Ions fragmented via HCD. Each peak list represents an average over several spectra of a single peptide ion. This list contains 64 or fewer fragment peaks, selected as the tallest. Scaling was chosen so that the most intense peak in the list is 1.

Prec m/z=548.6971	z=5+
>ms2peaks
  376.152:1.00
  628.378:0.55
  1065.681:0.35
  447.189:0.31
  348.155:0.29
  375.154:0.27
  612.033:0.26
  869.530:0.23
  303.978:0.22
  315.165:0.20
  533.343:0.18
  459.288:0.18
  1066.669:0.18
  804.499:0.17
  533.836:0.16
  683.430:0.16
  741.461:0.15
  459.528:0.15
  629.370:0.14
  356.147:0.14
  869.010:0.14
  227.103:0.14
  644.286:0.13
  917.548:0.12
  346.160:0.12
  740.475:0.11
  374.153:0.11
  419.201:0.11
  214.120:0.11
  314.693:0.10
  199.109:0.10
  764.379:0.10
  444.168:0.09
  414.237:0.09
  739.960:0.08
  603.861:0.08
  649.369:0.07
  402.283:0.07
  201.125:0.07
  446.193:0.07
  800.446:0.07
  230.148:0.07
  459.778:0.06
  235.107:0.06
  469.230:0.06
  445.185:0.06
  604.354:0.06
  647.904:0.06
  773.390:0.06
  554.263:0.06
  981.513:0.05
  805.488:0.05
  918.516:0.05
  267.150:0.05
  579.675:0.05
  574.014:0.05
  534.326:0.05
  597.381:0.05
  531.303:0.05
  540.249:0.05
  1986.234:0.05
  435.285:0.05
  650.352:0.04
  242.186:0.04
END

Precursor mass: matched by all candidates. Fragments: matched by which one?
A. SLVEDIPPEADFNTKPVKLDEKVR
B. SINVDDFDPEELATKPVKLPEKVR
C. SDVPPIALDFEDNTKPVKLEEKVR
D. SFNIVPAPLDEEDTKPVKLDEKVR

B.

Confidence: 99%
Fragment annotation:
201.13,b2
314.69,y5++
315.17,b3
356.15,internal PEE
402.28,y3
414.24,b4
435.29,y7++
444.17,internal NVDD
469.23,internal PEEL
533.34,y9++
533.84,y9++ 13C
579.68,y15+++
597.38,y10++
612.03,y16+++
628.38,y5
629.37,y5 13C
644.29,b6
647.90,y11++
683.43,y12++
739.96,y13++
741.46,y6
804.50,y14++
869.01,y15++
869.53,y7
917.55,y16++
1065.68,y9
1066.67,y9 13C